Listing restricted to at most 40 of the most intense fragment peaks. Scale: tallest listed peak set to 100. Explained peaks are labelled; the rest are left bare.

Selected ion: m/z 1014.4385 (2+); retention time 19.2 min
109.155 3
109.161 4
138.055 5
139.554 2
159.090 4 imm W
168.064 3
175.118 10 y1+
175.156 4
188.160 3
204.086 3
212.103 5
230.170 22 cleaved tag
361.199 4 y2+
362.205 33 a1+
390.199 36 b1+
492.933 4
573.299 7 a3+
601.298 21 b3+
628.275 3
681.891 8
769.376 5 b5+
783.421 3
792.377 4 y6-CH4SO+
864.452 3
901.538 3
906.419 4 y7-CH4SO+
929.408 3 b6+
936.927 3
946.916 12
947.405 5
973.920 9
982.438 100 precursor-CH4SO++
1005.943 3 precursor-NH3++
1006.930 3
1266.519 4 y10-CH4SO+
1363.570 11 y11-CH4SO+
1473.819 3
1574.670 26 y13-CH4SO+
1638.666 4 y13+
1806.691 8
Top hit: [TMT6plex]-C[Carbamidomethyl]PNPAC[Carbamidomethyl]ENM[Oxidation]NFSWR (90%)
Modified residues: a TMT 6/10/11-plex tag on the N-terminus, carbamidomethylation on C1, carbamidomethylation on C6 and oxidation on M9; Molecular formula: C82[13C]4H127N24[15N]O26S3; Error: -1.3 ppm; Explained intensity: 75%; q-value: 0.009; Protein match: RNA-binding protein FUS (Q6J4Y8); Position in protein: 394-407; Species: Gallus gallus; Neutral mass: 2026.862 Da

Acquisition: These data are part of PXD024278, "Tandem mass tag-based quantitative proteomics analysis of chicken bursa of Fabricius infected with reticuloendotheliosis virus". The sample was obtained from Gallus gallus. Recorded for this sample: strain: specific-pathogen-free chicken; material: bursa of Fabricius; fraction: 5. Peptides were produced with trypsin as the protease. Peptides were fragmented with HCD and the spectra were recorded on Q Exactive Plus.